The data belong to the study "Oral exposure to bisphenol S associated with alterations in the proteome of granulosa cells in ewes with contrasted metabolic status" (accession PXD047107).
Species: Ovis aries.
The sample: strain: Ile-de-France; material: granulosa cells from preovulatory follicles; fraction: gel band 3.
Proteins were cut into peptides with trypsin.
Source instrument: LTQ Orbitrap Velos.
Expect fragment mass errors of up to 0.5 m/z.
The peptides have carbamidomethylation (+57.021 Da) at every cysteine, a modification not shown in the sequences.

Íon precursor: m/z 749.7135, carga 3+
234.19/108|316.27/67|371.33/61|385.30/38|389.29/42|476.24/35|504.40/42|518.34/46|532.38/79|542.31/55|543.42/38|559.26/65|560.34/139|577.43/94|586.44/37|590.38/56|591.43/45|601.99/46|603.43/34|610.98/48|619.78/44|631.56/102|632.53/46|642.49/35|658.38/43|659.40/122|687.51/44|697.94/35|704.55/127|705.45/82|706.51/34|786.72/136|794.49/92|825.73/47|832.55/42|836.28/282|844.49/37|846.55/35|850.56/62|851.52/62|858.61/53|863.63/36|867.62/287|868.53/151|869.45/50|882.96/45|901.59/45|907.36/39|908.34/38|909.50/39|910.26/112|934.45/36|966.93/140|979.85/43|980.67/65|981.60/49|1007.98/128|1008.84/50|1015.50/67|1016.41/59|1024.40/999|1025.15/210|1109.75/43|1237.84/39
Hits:
1. TVDNFVALATGEKGFGYKDSK: 90%
Formula: C101H155N25O33
Calculated monoisotopic mass: 2246.1219 Da
Mass error: -1.4 ppm
Matched intensity: 42%
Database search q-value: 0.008
Organism: Ovis aries
Identified fragments:
| m/z | ion |
|---|---|
| 1024.40 | y19++ |
| 836.28 | y16++ |
| 966.93 | y18++ |
| 560.34 | b5-NH3 |
| 786.72 | y15++ |
| 1007.98 | b19++ |
| 234.19 | y2 |
| 577.43 | b5 |
| 316.27 | b3 |
| 559.26 | b5-H2O |
| 901.59 | y8 |
| 658.38 | b6-H2O |
| 909.50 | y17++ |
| 844.49 | y7 |